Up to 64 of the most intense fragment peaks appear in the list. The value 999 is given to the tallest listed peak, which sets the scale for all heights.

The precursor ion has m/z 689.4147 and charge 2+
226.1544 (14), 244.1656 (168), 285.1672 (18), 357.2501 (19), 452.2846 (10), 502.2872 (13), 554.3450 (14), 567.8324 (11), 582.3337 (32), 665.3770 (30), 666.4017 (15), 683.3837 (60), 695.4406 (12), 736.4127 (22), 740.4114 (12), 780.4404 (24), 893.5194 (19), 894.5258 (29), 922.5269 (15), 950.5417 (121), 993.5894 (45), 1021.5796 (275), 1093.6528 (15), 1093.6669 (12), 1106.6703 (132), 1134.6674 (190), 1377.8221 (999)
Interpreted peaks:
m/z 244.1656: y2
m/z 357.2501: y3
m/z 554.3450: b5
m/z 1021.5796: b10
m/z 1134.6674: b11
m/z 567.8324: b11++
m/z 226.1544: y2-H2O
m/z 502.2872: b10-H2O++
m/z 993.5894: a10
m/z 1106.6703: a11
m/z 1377.8221: parent
Shortlist:
1. RIVANLAPADLPK 90%
Modifications: none
Molecular formula: C62H108N18O17
Theoretical neutral mass: 1376.8140 Da
Intensity explained: 81%
Backbone bonds with an ion: 3 of 12
Protein: Uncharacterized protein YifB (chlI, A0A0H3C2V3)
Protein positions: 63-75
Taxon: Caulobacter vibrioides
Precursor neutral mass: 1376.815 Da
Residues whose order the peaks leave open: R1-N5, L6-D10, P12-K13

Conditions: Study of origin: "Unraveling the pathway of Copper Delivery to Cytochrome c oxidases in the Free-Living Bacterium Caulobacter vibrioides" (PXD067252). Sample origin: Caulobacter vibrioides NA1000. Sample details: strain: NA1000; material: whole cells. Enzyme: trypsin. Run on timsTOF Pro.